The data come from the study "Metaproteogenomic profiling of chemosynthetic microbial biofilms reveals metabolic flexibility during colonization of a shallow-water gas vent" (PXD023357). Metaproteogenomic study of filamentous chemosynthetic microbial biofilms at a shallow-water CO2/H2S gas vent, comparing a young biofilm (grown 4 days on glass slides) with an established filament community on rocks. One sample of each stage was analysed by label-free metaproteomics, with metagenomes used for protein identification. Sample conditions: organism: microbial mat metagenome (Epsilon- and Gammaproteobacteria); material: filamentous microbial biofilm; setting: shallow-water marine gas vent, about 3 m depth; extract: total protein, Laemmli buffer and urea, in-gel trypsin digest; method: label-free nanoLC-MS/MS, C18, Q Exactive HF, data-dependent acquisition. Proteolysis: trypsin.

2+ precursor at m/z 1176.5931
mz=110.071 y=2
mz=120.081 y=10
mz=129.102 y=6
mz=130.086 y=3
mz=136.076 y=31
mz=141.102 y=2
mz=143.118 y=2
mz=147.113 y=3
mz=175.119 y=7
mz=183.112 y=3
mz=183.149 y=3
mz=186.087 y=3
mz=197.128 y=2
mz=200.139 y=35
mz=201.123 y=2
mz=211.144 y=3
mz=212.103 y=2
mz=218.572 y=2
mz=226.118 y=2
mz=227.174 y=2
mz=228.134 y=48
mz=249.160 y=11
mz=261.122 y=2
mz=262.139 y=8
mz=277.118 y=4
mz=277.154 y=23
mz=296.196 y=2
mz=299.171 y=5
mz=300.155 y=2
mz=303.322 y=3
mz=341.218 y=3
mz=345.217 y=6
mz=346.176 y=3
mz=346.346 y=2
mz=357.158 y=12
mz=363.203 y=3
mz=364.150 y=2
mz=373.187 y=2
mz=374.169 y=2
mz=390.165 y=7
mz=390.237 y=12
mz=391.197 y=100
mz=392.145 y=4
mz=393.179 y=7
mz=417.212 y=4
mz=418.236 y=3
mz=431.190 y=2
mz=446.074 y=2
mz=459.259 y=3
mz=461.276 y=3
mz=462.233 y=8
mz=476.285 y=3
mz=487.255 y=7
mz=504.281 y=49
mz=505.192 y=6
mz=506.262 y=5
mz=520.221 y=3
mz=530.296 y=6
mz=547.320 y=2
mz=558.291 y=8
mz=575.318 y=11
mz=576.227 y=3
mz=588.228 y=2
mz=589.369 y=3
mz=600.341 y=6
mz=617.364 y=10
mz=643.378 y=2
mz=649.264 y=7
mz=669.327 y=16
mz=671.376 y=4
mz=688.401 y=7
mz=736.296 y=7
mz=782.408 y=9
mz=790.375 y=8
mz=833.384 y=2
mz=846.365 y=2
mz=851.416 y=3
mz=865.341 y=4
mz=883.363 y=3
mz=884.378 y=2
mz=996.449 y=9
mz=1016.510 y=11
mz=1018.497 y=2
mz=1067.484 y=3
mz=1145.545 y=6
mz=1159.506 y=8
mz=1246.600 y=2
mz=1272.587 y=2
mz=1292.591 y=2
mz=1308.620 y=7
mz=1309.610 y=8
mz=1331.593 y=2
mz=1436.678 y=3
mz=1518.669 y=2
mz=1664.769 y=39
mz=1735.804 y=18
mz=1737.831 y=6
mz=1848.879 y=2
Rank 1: NIYLIAPMQYESFIYLMDK
Assignment confidence: probable
Chemical formula: C111H166N22O30S2; Calculated monoisotopic mass: 2351.1582 Da; Precursor error: +5.7 ppm; Bond coverage: 15 of 18; Neutral mass: 2351.172 Da; Order not shown by the fragments: N1-I2, P7-M8, S12-F13
Peak assignments: 147.113: y1, 262.139: y2, 393.179: y3, 506.262: y4, 669.327: y5, 782.408: y6, 1016.510: y8, 1145.545: y9, 1308.620: y10, 1436.678: y11, 1664.769: y13, 1735.804: y14, 1848.879: y15, 228.134: b2, 391.197: b3, 504.281: b4, 617.364: b5, 688.401: b6, 129.102: y1-H2O, 130.086: y1-NH3, 373.187: b3-H2O, 374.169: b3-NH3, 487.255: b4-NH3, 600.341: b5-NH3, 671.376: b6-NH3, 200.139: a2, 363.203: a3, 476.285: a4, 589.369: a5, 227.174: internal LI, 249.160: internal IY-CO, 277.154: internal IY, 357.158: internal PMQ, 364.150: internal ESF, 390.237: internal IYL, 461.276: internal YLIA, 520.221: internal PMQY, 649.264: internal PMQYE, 736.296: internal PMQYES, 120.081: F immonium, 136.076: Y immonium